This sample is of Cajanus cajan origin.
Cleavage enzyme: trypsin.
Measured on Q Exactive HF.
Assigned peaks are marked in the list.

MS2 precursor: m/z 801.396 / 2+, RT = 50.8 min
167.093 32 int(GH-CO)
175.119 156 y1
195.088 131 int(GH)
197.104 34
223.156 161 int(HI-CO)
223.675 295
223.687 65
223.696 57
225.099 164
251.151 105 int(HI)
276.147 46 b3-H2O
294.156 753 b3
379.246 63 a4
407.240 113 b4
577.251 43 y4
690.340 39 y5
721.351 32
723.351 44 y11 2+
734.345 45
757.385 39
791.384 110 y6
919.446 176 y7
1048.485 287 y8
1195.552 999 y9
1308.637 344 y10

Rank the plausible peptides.
VGHIFEQTLQNC[Carbamidomethyl]R (confidence 99%)

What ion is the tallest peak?
The ion y9 gives the peak at m/z 1195.552; it corresponds to the last 9 residues (FEQTLQNCR), charge 1+.

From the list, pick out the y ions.
y1, y4, y5, y6, y7, y8, y9, y10 and y11.

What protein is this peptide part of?
Glutamyl-tRNA(Gln) amidotransferase subunit A, chloroplastic/mitochondrial (GATA, A0A151RYK6), residues 507 to 519.

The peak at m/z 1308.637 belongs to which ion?
The annotation at m/z 1308.637 is y10, which stands for the last 10 residues (IFEQTLQNCR), charge 1+.